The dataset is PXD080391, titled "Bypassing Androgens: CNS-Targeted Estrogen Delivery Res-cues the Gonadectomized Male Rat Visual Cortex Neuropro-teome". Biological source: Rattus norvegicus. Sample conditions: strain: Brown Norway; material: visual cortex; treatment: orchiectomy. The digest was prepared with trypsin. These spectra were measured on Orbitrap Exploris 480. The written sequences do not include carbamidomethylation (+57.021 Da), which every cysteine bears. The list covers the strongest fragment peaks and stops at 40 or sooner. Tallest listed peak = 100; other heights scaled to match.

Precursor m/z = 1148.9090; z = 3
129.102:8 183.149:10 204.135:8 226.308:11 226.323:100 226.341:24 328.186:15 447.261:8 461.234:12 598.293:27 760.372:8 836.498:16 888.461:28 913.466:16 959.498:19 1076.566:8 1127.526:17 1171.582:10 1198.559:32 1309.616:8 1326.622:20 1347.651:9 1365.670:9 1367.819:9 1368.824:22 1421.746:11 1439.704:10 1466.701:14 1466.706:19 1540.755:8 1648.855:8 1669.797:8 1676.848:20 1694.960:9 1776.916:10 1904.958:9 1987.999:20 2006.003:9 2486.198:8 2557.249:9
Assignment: VDLFYLHAPDHGTPIVETLQACQQLHQEGK [99%]
Formula: C153H234N42O47S
Mass error: +3.5 ppm
Source protein: Aflatoxin B1 aldehyde reductase member 2 (Akr7a2, Q8CG45)
Protein positions: 143-172
Observed mass: 3443.705 Da
Peak labels:
ion	m/z
y10	1198.56
b7	888.46
y5	598.29
b18-H2O	1988.00
b15	1676.85
y11	1326.62
b8	959.50
b13	1466.71
y9	1127.53
b3	328.19
y4	461.23
y12	1439.70
b10	1171.58
b17	1904.96
b18	2006.00
y24 2+	1347.65
y23	2557.25
b12	1365.67
a15	1648.86
y22	2486.20
y14	1669.80
y2	204.14
y13	1540.76
y1-H2O	129.10